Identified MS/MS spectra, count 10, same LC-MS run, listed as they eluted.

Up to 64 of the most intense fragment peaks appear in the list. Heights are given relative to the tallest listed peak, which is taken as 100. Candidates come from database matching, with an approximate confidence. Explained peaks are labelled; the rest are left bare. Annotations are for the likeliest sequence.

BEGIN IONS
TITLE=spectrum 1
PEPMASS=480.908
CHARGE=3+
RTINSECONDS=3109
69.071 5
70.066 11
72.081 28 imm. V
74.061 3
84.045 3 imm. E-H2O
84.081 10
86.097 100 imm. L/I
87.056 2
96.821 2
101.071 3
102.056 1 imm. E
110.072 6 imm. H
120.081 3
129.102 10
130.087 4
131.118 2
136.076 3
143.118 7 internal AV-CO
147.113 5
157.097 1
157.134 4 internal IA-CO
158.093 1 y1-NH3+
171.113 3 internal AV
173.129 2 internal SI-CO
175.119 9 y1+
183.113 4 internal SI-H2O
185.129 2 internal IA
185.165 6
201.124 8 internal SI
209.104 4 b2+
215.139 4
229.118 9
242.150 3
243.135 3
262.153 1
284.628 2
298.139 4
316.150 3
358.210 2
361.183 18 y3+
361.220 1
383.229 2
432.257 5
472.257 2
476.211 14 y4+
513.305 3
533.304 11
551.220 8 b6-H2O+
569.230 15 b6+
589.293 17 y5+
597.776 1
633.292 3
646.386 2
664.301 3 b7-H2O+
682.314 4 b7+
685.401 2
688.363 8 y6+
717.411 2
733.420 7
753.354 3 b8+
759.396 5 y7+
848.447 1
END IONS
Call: HAASDSIAVIDGER
Match probability: 99%
Probable co-eluting peptide: IDSLTAVSR (2+), giving 229.118 = b2+ | 262.153 = y2+ | 316.150 = b3+ | 361.220 = y3+ | 432.257 = y4+ | 533.304 = y5+ | 646.386 = y6+ | 733.420 = y7+ | 848.447 = y8+

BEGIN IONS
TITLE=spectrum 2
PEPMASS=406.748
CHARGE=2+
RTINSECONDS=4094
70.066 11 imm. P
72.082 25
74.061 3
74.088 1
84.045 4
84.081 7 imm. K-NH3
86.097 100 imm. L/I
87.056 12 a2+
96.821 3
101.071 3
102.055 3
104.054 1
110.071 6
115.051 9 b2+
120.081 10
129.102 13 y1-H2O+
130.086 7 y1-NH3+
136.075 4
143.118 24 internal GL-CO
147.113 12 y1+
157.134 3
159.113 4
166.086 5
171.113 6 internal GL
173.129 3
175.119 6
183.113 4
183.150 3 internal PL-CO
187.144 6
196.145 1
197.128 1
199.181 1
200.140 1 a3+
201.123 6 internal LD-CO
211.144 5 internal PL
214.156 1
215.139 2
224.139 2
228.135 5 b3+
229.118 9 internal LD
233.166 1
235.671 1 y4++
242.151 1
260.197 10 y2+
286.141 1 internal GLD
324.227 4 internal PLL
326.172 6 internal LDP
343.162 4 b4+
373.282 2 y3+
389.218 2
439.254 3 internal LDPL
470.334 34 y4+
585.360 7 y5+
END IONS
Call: GGLDPLLK
Match probability: 99%

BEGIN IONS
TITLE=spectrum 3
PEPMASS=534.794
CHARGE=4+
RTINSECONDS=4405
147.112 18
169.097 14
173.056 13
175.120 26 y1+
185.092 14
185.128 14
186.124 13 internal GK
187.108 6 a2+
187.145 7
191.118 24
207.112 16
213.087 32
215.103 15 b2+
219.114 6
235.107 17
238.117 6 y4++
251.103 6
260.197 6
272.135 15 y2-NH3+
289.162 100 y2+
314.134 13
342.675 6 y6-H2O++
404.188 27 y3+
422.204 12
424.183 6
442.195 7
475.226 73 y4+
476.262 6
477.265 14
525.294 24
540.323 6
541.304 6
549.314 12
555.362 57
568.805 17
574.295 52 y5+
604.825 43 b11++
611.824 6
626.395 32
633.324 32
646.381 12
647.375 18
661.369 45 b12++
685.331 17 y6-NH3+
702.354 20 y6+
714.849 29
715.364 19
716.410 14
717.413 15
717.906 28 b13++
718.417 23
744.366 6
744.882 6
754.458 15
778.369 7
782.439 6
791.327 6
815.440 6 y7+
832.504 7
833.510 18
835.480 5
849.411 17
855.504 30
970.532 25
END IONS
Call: VDSGKPLVFHQLIQVADNR
Match probability: 99%

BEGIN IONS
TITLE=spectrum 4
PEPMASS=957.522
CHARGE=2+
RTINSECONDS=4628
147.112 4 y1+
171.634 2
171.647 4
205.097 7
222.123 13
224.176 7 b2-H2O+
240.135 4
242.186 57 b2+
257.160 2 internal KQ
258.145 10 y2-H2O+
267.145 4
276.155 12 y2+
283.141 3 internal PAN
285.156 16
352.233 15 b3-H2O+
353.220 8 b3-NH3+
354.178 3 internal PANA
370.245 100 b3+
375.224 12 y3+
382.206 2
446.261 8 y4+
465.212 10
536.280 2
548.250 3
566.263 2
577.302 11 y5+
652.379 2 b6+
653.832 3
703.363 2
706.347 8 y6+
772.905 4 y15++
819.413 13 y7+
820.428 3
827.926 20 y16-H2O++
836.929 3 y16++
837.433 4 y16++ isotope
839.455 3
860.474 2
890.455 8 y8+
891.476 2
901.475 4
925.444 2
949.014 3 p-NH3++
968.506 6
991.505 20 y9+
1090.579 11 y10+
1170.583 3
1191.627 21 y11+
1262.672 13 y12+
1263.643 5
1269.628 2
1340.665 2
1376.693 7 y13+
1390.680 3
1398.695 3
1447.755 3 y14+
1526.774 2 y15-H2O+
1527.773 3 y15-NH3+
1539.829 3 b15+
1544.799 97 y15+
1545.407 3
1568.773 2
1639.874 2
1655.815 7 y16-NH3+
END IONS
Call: LKQPANATVTAIEMAVEK
Match probability: 99%

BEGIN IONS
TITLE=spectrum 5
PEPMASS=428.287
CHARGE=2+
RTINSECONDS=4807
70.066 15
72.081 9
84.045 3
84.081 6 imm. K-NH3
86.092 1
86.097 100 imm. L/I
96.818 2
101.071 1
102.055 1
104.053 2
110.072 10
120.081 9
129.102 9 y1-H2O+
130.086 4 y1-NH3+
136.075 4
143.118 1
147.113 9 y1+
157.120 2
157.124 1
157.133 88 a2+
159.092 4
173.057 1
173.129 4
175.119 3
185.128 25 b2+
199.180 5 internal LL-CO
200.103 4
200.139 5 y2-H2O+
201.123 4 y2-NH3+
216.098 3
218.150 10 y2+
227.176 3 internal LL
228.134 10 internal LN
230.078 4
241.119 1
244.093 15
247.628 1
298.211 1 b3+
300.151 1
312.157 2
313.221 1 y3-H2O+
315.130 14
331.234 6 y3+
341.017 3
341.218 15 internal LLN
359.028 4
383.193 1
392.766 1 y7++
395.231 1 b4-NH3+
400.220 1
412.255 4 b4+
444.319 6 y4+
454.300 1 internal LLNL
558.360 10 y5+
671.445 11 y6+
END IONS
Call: ALLNLLAK
Match probability: 99%

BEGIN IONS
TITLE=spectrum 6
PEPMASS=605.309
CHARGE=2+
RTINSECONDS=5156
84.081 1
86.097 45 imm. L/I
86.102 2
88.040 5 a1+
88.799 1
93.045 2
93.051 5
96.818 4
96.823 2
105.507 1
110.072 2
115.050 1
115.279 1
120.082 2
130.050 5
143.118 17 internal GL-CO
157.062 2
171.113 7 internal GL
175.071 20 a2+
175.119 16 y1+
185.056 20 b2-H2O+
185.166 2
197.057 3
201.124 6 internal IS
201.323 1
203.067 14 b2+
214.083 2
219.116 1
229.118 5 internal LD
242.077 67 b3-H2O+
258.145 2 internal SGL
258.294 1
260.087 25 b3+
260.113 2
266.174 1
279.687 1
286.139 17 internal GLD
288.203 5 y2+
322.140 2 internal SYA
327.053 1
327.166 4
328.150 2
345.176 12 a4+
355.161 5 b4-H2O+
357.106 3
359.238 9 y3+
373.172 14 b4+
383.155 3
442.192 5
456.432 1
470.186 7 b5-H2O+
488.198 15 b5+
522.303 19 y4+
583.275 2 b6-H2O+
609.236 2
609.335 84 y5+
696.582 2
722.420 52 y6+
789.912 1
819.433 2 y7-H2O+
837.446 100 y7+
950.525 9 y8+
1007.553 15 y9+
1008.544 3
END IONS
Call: DSGLDISYALR
Match probability: 99%

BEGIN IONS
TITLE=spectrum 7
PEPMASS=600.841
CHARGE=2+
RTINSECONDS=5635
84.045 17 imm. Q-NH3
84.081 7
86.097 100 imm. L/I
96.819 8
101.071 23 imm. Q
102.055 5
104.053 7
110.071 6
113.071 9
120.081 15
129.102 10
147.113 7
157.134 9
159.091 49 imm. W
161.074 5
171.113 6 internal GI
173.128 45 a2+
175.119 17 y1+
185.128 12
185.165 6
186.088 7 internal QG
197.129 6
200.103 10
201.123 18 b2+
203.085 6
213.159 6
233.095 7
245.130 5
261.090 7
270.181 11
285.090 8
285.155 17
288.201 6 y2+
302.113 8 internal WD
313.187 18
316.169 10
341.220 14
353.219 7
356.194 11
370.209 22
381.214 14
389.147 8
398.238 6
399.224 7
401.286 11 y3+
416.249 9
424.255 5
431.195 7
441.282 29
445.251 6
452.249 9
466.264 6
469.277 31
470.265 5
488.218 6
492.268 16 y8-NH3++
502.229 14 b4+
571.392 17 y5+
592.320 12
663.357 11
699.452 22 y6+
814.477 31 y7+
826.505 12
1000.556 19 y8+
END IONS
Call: SLWDQGIILR
Match probability: 99%

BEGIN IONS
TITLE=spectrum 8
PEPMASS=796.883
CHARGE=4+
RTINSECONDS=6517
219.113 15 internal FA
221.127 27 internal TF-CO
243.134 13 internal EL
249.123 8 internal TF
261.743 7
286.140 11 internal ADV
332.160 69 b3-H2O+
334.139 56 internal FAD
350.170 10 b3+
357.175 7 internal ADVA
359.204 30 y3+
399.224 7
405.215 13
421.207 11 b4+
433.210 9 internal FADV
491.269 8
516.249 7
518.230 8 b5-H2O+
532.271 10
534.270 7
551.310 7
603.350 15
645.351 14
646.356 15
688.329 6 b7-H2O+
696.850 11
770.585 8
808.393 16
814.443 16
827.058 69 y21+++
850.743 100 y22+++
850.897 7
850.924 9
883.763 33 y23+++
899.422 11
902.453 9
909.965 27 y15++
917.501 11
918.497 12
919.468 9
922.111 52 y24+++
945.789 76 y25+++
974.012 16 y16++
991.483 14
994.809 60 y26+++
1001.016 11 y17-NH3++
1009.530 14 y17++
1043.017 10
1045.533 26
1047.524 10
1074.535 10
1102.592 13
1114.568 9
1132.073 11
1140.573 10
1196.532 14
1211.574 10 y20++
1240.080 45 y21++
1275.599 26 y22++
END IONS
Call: TTFADVAGC[Carbamidomethyl]DEAKEEVAELVEYLREPSR
Match probability: 90%

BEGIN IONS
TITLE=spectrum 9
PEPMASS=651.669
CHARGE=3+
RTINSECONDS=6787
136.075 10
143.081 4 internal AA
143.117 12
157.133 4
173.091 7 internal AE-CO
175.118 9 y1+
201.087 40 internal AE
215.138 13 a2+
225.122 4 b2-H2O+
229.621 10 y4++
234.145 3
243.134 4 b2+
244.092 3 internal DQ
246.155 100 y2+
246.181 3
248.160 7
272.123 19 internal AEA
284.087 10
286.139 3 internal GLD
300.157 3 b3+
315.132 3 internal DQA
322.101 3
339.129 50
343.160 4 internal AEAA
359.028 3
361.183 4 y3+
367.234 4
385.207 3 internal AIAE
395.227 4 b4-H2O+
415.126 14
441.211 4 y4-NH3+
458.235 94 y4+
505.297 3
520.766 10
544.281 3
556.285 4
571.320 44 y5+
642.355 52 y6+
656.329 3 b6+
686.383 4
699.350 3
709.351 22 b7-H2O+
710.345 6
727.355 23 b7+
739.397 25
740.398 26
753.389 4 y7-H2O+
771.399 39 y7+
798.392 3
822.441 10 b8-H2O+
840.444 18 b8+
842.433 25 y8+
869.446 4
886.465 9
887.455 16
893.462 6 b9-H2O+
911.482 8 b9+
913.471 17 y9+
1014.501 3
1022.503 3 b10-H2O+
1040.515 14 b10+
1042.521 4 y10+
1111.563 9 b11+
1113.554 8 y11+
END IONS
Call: ELGLDQAIAEAAEAIPDAR
Match probability: 99%

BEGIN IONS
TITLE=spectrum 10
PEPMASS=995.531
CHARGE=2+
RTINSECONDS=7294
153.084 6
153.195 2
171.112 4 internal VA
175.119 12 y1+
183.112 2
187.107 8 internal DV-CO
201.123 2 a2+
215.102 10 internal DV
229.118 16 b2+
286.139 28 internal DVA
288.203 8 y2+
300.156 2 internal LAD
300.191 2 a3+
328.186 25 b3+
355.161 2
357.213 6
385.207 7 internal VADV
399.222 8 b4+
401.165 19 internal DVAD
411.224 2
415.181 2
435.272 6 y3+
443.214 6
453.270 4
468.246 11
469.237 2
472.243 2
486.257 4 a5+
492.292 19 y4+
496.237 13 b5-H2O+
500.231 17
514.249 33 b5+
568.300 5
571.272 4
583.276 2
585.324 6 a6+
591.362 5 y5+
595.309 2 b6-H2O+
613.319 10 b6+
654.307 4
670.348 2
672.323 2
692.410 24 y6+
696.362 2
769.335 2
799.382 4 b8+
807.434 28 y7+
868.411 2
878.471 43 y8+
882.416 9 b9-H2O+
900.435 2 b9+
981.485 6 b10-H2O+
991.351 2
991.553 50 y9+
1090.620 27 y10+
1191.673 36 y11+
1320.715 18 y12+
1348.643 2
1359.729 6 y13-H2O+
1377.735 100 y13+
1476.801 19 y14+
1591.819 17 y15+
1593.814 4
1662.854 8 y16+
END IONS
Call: IDVADVGETVLADTVGFIR
Match probability: 99%

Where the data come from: The sample was sourced from Escherichia coli. Benchmark for protein-based stable isotope probing (Protein-SIP) algorithms. Escherichia coli was grown to near-complete labeling on M9 glucose in which 1% or 10% of the glucose was single-carbon (13C2) or fully labeled (13C1-6) 13C glucose, in triplicate cultures. Labeled cells were then mixed with unlabeled cells at fixed ratios (50% to 99% unlabeled) to test quantification of partial labeling. Sample conditions: strain: K-12; material: cell pellet; medium: M9 minimal medium with glucose. The peptides result from digestion with trypsin. Instrument used: Q Exactive Plus. Fragmentation used: HCD.